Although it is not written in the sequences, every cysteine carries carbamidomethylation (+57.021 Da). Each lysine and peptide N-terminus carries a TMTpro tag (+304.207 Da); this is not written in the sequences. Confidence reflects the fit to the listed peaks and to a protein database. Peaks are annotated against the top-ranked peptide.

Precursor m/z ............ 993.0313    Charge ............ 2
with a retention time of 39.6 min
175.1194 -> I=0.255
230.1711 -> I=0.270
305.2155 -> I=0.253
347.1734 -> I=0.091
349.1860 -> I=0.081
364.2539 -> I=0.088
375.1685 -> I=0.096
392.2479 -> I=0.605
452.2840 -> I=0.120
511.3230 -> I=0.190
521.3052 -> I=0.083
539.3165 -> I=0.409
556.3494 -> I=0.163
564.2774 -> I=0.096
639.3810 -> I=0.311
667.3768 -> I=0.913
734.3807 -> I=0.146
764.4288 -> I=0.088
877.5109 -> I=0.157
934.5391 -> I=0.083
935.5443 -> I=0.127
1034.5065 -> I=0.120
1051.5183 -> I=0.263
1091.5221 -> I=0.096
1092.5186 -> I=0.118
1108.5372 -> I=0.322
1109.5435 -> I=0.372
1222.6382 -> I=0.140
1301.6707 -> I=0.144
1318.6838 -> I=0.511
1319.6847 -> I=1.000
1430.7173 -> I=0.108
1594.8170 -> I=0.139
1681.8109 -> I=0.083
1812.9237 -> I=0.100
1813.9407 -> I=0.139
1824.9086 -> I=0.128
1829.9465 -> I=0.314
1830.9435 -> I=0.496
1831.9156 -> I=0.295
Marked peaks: {"175.1194": "y1+", "349.1860": "y3+", "564.2774": "y5+", "734.3807": "y7+", "1051.5183": "y10+", "1108.5372": "y11+", "1318.6838": "y13+", "392.2479": "b1+", "539.3165": "b2+", "667.3768": "b3+", "764.4288": "b4+", "877.5109": "b5+", "934.5391": "b6+", "1091.5221": "y11-NH3+", "521.3052": "b2-H2O+", "364.2539": "a1+", "511.3230": "a2+", "639.3810": "a3+", "375.1685": "internal GPGY", "305.2155": "tag ion", "1092.5186": "y11-NH3+ isotope", "1109.5435": "y11+ isotope"}
Possible peptides: {"SFQPLGPGYGISQSSR": 0.99}
Formula: C82[13C]7H138N22[15N]2O27 | Theoretical neutral mass: 1984.0339 Da | Intensity explained: 58% | Bond coverage: 10 of 15 | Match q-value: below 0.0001 | Protein match: CLIP-associating protein 2 (Clasp2, Q8BRT1) | Protein positions: 551-566 | Protein's organism: Mus musculus | Neutral mass: 1984.048 Da | Residues the ladder does not order: P7-Y9, G10-I11, S12-Q13

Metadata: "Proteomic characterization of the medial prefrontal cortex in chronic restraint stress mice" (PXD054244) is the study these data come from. This sample is of Mus musculus origin. Experimental condition: material: medial prefrontal cortex. Protease: trypsin. Instrument | Orbitrap Fusion Lumos.